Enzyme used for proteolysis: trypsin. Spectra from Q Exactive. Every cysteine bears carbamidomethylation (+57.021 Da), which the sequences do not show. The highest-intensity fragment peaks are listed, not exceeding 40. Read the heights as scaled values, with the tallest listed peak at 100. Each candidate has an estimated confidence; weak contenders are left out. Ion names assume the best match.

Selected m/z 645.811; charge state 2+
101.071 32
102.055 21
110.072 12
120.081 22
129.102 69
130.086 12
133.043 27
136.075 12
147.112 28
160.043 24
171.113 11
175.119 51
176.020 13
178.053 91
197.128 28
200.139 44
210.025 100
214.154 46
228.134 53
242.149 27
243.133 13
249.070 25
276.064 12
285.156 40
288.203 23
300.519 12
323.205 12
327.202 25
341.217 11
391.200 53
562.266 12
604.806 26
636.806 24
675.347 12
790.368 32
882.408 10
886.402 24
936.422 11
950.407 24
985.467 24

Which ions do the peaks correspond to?
147.112 (y1 +K), 391.200 (y3 +PM(+15.99)), 562.266 (y5 +GN), 675.347 (y6 +L), 790.368 (y7 +D), 950.407 (y8 +C), 242.149 (b2 +QL), 341.217 (b3 +V), 129.102 (y1-H2O), 130.086 (y1-NH3), 327.202 (y3-CH4SO), 886.402 (y8-CH4SO), 323.205 (b3-H2O), 882.408 (b8-H2O), 101.071 (a1), 214.154 (a2), 636.806 (prec-H2O²⁺), 285.156 (LGN internal), 133.043 (imm. C(cam))

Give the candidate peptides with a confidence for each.
QLVCDLGNPM(+15.99)K
Match confidence: 0.99
Also possible: none close

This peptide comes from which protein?
Integrin alpha-5 (Itga5, P11688, Mus musculus), residues 731 to 741.